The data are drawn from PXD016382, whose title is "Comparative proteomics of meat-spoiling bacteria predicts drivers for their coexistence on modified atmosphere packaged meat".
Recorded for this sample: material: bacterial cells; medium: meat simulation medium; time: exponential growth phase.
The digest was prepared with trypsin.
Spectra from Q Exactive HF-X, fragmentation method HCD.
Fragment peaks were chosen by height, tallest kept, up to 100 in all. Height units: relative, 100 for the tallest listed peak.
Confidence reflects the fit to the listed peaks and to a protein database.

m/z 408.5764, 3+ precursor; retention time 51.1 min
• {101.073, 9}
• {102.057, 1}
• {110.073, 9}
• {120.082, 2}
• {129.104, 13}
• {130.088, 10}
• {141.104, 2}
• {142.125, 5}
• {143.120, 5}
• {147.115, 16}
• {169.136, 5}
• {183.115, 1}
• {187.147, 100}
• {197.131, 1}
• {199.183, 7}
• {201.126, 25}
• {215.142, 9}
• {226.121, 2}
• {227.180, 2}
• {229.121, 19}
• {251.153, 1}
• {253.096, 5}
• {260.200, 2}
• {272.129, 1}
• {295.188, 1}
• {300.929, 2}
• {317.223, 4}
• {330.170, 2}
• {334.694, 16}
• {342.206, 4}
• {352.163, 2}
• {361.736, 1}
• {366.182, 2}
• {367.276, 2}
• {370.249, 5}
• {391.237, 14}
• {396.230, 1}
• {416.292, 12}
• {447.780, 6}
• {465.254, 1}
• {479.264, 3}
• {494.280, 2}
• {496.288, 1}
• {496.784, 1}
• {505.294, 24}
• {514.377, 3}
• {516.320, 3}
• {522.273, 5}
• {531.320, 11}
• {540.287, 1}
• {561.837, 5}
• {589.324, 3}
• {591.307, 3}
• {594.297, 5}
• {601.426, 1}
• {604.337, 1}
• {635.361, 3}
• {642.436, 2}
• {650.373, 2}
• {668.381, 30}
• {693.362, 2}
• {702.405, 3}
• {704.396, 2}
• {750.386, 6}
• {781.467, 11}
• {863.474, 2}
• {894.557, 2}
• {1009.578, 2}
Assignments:
- immonium H, 110.073
- y1-18, 129.104
- y1-17, 130.088
- y1, 147.115
- a2, 187.147
- b2-18, 197.131
- internal-LI-28, 199.183
- internal-ID-28, 201.126
- b2, 215.142
- internal-LI, 227.180
- internal-ID, 229.121
- internal-IH, 251.153
- internal-HD, 253.096
- y2, 260.200
- internal-DVG, 272.129
- y3, 317.223
- b3, 330.170
- y6^2, 334.694
- internal-IDL, 342.206
- internal-IHD, 366.182
- y7^2, 391.237
- y4, 416.292
- y8^2, 447.780
- internal-IHDV, 465.254
- internal-DLIH, 479.264
- y9-18^2, 496.288
- y9-17^2, 496.784
- y9^2, 505.294
- y5, 531.320
- y10^2, 561.837
- y6-18, 650.373
- y6, 668.381
- y7, 781.467
- y8, 894.557
- y9, 1009.578
Best match: TIDLIHDVGLK
Confidence: high, 99%
Next best: none in contention
Mods: none; Error: +12.4 ppm; Explained intensity: 80%; Bond coverage: 10 of 10; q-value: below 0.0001; Precursor neutral mass: 1222.707 Da; Residues the ladder does not order: none